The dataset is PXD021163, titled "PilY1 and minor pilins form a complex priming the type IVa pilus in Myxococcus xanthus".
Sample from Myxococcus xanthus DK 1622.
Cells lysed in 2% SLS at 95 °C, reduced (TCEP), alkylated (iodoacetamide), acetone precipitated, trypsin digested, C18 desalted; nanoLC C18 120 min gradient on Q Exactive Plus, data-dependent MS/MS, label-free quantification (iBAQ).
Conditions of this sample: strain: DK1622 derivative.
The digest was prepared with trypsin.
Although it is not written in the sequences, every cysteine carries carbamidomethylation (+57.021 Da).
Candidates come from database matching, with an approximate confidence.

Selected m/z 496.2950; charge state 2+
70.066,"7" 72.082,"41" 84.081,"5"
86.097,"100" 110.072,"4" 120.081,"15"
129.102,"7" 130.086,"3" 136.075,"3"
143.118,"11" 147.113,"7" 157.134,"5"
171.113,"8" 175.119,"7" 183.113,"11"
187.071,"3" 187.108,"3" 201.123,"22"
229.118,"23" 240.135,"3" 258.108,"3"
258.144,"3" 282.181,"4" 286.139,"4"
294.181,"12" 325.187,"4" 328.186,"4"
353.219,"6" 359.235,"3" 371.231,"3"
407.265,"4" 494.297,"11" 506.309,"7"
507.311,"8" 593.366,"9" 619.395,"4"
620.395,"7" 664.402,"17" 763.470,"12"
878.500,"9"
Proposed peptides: {"LDVAVSLFK": 0.99}
Intensity explained: 79%
Bonds covered: 8 of 8
Protein match: Tetratricopeptide repeat protein (MXAN_2541, Q1D9B3)
Location: 146-154
Precursor neutral mass: 990.575 Da
Order taken from the database: none
Fragment ions: V immonium (72.082); K-NH3 immonium (84.081); L/I immonium (86.097); F immonium (120.081); y(1)-H2O (129.102); y(1)-NH3 (130.086); internal VA-CO (143.118); y(1) (147.113); internal VA (171.113); internal VS (187.108); a(2) (201.123); b(2) (229.118); internal AVS-H2O (240.135); internal AVS (258.144); internal DVA (286.139); y(2) (294.181); b(3) (328.186); internal AVSL (371.231); y(3) (407.265); y(4) (494.297); y(5) (593.366); y(6) (664.402); y(7) (763.470); y(8) (878.500)